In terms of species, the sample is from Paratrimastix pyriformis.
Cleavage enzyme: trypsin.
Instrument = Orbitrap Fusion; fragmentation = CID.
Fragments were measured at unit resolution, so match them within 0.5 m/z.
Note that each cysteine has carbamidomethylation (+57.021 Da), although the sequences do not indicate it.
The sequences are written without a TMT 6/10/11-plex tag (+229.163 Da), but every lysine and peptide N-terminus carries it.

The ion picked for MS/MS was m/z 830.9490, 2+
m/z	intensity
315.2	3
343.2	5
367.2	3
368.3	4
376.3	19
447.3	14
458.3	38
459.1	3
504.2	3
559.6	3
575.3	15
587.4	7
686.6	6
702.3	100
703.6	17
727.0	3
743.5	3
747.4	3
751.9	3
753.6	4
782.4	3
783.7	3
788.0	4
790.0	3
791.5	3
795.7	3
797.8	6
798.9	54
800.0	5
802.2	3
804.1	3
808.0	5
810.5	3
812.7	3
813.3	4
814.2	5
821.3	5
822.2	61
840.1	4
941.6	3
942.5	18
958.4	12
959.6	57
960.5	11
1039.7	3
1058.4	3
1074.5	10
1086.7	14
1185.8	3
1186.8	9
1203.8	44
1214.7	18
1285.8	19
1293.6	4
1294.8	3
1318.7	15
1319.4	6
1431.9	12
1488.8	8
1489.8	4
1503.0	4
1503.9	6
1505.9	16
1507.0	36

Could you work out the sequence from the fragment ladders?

For the precursor at m/z 830.9490 in charge state 2+, the neutral mass is 1659.883 Da.

In the y series, reading runs from the C-terminus and begins at water plus a proton (19.018):
y1 376.3: +357.3 = K(+229.16)
y2 447.3: +71.0 = A
y3 575.3: +128.0 = Q
y? 959.6: +384.3 = a gap that this step does not resolve
y? 1074.5: +114.9 = D
y? 1203.8: +129.3 = E
y? 1318.7: +114.9 = D
From the last y ion to the intact peptide (MH+): 342.2 = L/I with the terminal +229.16

b series from the N-terminal end, starting value H+ (1.007):
b1 343.2: +342.2 = L/I with the terminal +229.16
b2 458.3: +115.1 = D
b3 587.4: +129.1 = E
b4 702.3: +114.9 = D
b6 958.4: +256.1 = possibly Q + Q
b7 1086.7: +128.3 = Q
b8 1214.7: +128.0 = Q
b9 1285.8: +71.1 = A
Final b -> MH+ less water: 357.1 = K(+229.16)

That gives LDED[256.1 Da]QQAK; these steps do not settle the rest. L is written for L/I.

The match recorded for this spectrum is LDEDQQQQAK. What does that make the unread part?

QQ weighs 256.117, for the gap of 256.1.
The whole peptide comes to 1659.883 Da, against 1659.883 measured.

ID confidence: 99%
Identified fragments: a1 (315.2) | b1 (343.2) | y1 (376.3) | y2 (447.3) | b2 (458.3) | y3 (575.3) | b3 (587.4) | y4-NH3 (686.6) | b4 (702.3) | b5-NH3 (813.3) | parent-H2O++ (822.2) | y6-NH3 (942.5) | b6 (958.4) | y6 (959.6) | y6 13C (960.5) | y7 (1074.5) | b7 (1086.7) | y8-H2O (1185.8) | y8 (1203.8) | b8 (1214.7) | b9 (1285.8) | y9 (1318.7)